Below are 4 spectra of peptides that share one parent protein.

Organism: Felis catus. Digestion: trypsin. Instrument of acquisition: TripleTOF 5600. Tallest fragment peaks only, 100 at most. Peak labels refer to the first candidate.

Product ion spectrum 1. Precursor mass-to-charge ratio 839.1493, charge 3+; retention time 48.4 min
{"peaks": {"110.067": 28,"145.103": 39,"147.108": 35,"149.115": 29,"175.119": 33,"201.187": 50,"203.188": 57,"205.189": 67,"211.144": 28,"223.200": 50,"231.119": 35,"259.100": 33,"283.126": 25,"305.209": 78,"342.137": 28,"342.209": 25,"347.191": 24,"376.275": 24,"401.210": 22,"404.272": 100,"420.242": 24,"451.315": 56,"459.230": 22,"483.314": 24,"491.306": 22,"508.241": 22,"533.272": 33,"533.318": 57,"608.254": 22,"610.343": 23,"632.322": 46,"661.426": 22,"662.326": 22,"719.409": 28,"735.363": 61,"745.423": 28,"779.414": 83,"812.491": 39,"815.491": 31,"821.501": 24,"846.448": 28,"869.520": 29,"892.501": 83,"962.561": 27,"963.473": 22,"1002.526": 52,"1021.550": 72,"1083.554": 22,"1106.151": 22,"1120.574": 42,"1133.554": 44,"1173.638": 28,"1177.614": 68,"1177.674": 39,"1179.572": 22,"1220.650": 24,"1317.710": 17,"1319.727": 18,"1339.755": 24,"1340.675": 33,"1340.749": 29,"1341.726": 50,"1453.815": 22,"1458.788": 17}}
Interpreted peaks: y7+ at 779.414, y8+ at 892.501, y9+ at 1021.550, y11+ at 1177.614, b2+ at 533.318, b9++ at 812.491, y5+ at 533.272, y1+ at 175.119, y12+ at 1340.675, b3++ at 483.314, y12-NH3++ at 662.326
Assignment: (+304.21)-VEK(+304.21)PLYGVELFVGETAR
Assignment confidence: 0.99

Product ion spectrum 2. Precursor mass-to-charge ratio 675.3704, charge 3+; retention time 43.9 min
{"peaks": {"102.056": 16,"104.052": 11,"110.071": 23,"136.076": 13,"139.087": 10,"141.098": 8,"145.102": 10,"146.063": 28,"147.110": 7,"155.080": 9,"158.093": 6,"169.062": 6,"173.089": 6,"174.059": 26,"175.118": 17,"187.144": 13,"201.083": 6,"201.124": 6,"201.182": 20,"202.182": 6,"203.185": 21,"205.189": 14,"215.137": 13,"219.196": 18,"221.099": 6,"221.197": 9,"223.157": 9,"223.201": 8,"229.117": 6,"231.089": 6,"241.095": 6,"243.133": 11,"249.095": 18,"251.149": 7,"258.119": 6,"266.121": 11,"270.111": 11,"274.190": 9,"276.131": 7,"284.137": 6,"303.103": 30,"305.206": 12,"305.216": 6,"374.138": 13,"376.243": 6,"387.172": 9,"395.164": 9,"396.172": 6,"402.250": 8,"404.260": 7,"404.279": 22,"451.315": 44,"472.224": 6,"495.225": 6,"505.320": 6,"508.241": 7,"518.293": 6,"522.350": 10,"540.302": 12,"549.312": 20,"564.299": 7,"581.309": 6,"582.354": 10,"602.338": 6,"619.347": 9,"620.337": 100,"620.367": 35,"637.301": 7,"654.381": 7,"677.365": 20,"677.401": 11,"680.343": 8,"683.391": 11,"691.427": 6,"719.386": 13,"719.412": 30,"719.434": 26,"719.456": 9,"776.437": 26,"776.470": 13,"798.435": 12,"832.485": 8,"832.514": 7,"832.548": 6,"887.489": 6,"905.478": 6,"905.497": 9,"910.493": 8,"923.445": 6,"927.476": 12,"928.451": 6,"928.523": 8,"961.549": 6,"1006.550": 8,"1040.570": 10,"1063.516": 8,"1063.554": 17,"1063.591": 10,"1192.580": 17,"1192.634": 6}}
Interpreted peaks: b3+ at 620.367, b4+ at 719.434, y6+ at 776.437, b1+ at 404.279, y4+ at 549.312, y5+ at 677.365, y9+ at 1063.554, y1+ at 175.118, y10+ at 1192.580, imm. E at 102.056, y2+ at 274.190, y8+ at 1006.550, y3+ at 402.250, b5+ at 832.514, y7-H2O+ at 887.489, b2+ at 505.320, b3-H2O+ at 602.338, b6+ at 961.549, a4+ at 691.427, y7+ at 905.478, y1-NH3+ at 158.093
Assignment: (+304.21)-VTDVIEGTEVQFQVR
Assignment confidence: 0.99

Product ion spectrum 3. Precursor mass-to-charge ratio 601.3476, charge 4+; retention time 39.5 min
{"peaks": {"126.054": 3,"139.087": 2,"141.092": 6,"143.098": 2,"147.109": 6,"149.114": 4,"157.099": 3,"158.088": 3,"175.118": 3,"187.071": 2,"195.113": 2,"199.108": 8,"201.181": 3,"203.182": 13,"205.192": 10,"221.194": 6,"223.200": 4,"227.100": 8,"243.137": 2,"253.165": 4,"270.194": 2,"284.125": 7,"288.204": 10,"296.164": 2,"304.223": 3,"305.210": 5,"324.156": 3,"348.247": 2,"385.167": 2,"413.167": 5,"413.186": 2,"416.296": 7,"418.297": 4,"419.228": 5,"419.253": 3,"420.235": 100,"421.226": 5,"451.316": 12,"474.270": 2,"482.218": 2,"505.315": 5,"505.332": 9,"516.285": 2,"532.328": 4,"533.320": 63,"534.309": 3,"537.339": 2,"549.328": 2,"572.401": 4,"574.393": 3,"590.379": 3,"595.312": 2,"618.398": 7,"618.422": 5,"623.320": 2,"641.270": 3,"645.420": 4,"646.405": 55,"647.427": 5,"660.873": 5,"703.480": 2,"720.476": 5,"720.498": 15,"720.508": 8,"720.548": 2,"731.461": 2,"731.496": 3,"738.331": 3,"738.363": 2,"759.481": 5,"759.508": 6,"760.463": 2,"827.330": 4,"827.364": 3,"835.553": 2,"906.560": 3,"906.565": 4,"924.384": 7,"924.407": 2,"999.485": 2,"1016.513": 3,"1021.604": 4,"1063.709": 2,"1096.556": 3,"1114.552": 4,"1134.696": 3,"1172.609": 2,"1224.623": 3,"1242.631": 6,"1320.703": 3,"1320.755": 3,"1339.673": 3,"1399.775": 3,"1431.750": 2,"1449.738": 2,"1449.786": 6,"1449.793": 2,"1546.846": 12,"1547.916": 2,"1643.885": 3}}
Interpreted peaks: b1+ at 420.235, b2+ at 533.320, b3+ at 646.405, y11+ at 1546.846, y1+ at 451.316, a2+ at 505.332, y3+ at 720.508, internal-PEG at 284.125, y10+ at 1449.786, b4+ at 759.481, internal-PEGE at 413.167, whole tag at 305.210, y9++ at 660.873, a3+ at 618.422, y5+ at 906.565, y6+ at 1021.604, y12+ at 1643.885, y7+ at 1134.696, a4+ at 731.496, y9+ at 1320.755, internal-PPE at 324.156, y3-NH3+ at 703.480, internal-EG at 187.071, internal-PP at 195.113, y11+++ at 516.285, y10-H2O+ at 1431.750
Assignment: (+304.21)-DILIPPEGELDADLRK(+304.21)
Assignment confidence: 0.99

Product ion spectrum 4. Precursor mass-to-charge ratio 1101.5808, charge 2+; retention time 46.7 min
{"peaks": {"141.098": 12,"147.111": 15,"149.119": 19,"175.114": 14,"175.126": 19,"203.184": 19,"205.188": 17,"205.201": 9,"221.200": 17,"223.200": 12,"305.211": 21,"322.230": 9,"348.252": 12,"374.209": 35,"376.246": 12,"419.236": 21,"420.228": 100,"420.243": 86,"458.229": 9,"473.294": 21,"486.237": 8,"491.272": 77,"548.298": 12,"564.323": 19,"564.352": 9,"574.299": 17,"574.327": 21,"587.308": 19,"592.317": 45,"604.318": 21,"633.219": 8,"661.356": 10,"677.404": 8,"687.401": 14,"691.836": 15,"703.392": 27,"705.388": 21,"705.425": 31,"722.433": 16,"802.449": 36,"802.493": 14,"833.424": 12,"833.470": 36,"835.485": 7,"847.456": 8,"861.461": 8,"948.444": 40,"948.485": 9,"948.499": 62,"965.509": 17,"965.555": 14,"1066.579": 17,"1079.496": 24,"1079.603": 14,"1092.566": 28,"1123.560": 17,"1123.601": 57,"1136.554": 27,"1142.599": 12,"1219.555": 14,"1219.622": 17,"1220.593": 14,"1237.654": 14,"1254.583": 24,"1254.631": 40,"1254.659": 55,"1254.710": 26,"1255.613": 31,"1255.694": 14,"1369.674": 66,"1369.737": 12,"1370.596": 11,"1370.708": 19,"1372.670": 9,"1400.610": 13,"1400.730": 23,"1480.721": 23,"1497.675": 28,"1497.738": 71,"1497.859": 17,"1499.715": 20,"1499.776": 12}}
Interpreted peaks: b1+ at 420.243, b2+ at 491.272, y14+ at 1497.738, y13+ at 1369.674, b6+ at 948.499, y11+ at 1123.601, b3+ at 592.317, y12+ at 1254.631, y8+ at 802.449, b5+ at 833.470, y4+ at 374.209, parent-H2O++ at 1092.566, y7+ at 703.392, b8+ at 1136.554, y14-NH3+ at 1480.721, whole tag at 305.211, y6+ at 604.318, b11+ at 1499.715, a3+ at 564.323, y6-NH3+ at 587.308, y9+ at 965.509, y10+ at 1066.579, b4-H2O+ at 687.401, b9-NH3+ at 1220.593
Assignment: (+304.21)-DATLQDMGTYVVMVGAAR
Assignment confidence: 0.99

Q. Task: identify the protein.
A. Titin (TTN, A0ABI8A553).